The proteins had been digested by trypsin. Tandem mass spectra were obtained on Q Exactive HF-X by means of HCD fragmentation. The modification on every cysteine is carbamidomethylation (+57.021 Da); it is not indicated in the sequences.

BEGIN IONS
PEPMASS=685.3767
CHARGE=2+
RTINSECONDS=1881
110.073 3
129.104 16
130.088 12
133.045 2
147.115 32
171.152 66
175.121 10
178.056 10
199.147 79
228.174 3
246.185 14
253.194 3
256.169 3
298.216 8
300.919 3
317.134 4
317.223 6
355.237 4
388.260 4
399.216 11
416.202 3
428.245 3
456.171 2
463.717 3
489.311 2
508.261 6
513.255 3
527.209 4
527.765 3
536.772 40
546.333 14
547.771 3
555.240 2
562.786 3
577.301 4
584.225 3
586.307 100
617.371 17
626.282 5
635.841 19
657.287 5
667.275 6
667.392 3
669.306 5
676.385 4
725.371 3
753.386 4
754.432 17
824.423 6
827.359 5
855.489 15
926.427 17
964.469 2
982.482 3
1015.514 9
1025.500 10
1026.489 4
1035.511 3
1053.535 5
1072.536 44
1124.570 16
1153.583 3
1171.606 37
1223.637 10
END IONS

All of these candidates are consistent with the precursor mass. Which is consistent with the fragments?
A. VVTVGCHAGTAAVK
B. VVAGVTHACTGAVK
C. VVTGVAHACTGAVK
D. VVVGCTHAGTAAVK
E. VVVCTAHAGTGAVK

D = VVVGCTHAGTAAVK. b and y ions matched: 19 for A, 11 for B, 11 for C, 25 for D and 14 for E.

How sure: 99%
Fragment annotation:
imm(H)	110.073
y1-H2O	129.104
y1-NH3	130.088
imm(C(cam))	133.045
y1	147.115
a2	171.152
b2	199.147
y2-H2O	228.174
y2	246.185
VVG internal	256.169
b3	298.216
VGC internal	317.134
y3	317.223
b4	355.237
y4	388.260
VVGC internal	416.202
y9++	428.245
GCTH internal	456.171
y5	489.311
y10++	508.261
y11-H2O++	527.765
y11++	536.772
y6	546.333
b12++	562.786
y12-H2O++	577.301
y12++	586.307
y7	617.371
y13++	635.841
b7	753.386
y8	754.432
b8	824.423
y9	855.489
y10	1015.514
b11-H2O	1035.511
b11	1053.535
y11	1072.536
b12	1124.570
y12	1171.606
b13	1223.637